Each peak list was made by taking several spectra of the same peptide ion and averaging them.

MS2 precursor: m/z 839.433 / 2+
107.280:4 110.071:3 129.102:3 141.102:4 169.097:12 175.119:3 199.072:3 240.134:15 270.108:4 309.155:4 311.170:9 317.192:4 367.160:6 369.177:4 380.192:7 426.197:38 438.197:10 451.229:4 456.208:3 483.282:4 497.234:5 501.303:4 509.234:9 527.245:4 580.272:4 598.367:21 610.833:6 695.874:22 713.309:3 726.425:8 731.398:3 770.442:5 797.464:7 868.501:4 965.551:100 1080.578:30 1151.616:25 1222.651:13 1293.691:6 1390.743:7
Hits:
1) KHQFAQSLN[+0.9840]YEIAK | 0.60
2) RMFHHQIERGNPR | 0.10
The fragments do not clearly separate these candidates.
Assigned peaks, assuming the first: {"imm(H)": 110.071, "y1-H2O": 129.102}

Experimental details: The sample was prepared from Escherichia coli. Peptides were fragmented with HCD.